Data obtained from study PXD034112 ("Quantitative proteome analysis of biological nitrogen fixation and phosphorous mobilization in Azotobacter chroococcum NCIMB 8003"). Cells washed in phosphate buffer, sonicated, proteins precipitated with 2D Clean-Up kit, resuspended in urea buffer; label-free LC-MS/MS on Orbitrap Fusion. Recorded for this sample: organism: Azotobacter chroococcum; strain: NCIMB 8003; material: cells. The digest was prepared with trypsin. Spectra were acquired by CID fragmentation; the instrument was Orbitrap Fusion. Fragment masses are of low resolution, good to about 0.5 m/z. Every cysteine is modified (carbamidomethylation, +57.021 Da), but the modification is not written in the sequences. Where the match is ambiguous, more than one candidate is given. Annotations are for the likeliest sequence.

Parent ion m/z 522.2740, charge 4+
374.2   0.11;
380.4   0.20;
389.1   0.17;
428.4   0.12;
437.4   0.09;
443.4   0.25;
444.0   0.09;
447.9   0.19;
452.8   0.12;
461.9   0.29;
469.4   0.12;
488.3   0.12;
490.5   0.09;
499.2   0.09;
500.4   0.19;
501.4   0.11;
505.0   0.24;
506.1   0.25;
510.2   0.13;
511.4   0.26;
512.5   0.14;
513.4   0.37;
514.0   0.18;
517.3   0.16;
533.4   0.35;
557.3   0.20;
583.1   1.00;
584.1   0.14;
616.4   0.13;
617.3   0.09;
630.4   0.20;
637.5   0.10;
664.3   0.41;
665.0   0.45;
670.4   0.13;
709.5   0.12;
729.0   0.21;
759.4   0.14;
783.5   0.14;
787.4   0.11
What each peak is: 533.4 y9++, 583.1 y10++, 664.3 y11++, 729.0 y12++, 630.4 b6, 759.4 b7, 380.4 b7++, 461.9 b8++, 511.4 b9++
Candidate: ASRVSEEYVEQFTKGEVK
Certainty: 90%
Next best: none
Chemical formula: C91H144N24O32
Calculated monoisotopic mass: 2085.0378 Da
Intensity explained: 38%
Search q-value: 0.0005
Precursor neutral mass: 2085.067 Da